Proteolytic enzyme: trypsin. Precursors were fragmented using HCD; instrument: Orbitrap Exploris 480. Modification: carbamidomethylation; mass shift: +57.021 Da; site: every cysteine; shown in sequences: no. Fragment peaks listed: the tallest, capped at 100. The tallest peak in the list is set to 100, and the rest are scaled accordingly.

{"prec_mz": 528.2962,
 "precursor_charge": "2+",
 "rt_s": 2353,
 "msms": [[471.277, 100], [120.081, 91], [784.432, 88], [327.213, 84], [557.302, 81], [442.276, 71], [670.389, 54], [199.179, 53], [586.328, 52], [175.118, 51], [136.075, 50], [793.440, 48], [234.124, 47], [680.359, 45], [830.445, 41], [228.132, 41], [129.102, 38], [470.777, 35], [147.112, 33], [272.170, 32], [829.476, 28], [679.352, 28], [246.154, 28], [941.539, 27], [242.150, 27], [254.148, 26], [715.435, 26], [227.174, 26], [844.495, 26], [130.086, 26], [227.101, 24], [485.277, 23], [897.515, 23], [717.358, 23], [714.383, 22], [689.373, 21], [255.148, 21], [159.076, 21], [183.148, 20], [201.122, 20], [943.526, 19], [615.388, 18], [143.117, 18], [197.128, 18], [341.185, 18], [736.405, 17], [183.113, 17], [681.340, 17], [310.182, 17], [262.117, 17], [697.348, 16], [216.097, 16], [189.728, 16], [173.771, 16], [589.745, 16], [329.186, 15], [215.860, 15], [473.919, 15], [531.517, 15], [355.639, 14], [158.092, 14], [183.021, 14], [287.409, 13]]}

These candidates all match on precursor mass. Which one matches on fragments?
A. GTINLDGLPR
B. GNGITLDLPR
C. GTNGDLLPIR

Answer: A, GTINLDGLPR.

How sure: high
Labelled peaks:
y5: 557.302
y4: 442.276
y6: 670.389
y1: 175.118
y2: 272.170
b3-H2O: 254.148
y8: 897.515
y2-NH3: 255.148
b2: 159.076
y1-NH3: 158.092